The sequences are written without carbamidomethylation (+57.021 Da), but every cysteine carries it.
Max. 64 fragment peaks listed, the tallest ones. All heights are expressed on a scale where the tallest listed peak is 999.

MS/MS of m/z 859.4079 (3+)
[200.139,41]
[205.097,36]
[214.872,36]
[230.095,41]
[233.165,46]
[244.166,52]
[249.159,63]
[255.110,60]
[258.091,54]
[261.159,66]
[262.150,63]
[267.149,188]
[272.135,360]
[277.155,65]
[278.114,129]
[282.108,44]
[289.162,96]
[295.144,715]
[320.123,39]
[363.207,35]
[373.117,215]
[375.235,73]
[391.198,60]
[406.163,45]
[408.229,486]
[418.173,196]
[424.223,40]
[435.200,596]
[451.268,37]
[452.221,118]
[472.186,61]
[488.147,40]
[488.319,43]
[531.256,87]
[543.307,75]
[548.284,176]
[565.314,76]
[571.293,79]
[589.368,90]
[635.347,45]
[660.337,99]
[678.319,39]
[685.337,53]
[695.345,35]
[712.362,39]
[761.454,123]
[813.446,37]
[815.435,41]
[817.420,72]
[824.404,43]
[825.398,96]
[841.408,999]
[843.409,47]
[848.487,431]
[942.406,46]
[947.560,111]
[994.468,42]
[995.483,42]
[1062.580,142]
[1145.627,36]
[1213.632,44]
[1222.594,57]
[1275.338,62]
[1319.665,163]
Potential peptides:
* MSSFGDFVALSDPCDVSTATIISR	90%
Modified residues: only the fixed ones
Chemical formula: C110H174N28O39S2
Mass error: +3.3 ppm
Share of listed intensity explained: 24%
Bonds covered: 10 of 23
Protein: Bifunctional purine biosynthesis protein ATIC (A0A8R2HNV9)
Location: 310-333
Protein's organism: Bombyx mori
Neutral mass: 2575.202 Da
Interpreted peaks: y2+ = 262.150 | a3+ = 278.114 | internal FGD = 320.123 | internal DPC = 373.117 | y3+ = 375.235 | internal PCDV = 472.186 | internal DPCD = 488.147 | y4+ = 488.319 | y5+ = 589.368 | y12++ = 660.337 | y7+ = 761.454 | y8+ = 848.487 | b9+ = 942.406 | y9+ = 947.560 | y10+ = 1062.580 | y12+ = 1319.665

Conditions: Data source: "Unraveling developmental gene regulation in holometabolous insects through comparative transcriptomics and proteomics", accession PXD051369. The biological material was derived from Bombyx mori. Conditions of this sample: material: whole animal; time: egg, freshly laid (white); stage: egg. The protease used was trypsin. Instrument used: Orbitrap Exploris 480. Fragmentation used: HCD.